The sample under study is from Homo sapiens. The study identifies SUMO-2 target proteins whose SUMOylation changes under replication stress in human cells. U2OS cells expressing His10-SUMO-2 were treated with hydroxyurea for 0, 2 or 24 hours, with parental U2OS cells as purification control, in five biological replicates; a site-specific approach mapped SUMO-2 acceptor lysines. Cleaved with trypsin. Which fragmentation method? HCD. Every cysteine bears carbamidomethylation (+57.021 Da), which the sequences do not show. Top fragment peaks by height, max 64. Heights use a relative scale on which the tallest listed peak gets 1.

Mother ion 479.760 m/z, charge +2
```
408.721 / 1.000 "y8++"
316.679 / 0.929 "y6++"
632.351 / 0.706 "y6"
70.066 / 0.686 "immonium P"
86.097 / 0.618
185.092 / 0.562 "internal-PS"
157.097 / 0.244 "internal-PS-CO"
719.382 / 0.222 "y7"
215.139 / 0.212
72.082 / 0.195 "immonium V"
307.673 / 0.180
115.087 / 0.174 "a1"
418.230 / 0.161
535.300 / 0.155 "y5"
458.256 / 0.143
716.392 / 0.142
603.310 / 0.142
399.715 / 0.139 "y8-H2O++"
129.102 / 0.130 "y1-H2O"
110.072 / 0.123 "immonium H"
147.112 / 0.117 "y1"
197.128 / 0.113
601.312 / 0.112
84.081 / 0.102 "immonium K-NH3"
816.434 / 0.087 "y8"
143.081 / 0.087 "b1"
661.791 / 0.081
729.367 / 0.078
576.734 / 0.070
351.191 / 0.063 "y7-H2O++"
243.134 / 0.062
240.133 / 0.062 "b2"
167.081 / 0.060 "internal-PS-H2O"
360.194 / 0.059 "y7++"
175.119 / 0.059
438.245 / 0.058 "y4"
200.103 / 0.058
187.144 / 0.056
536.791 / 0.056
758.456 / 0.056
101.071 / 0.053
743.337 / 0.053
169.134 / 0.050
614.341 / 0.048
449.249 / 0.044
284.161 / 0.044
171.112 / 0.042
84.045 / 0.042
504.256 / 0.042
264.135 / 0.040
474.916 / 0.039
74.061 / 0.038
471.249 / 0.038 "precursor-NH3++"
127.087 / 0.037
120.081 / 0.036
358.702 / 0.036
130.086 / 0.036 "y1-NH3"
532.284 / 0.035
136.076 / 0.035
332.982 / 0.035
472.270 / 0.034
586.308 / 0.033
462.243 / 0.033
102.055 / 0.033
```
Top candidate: (+43.01)-VPSPPPGHK (99%)
Mods: carbamylation on the N-terminus
Monoisotopic mass: 957.5032 Da
Share of listed intensity explained: 65%
Protein match: DNA topoisomerase 1 (TOP1, P11387)
Organism: Homo sapiens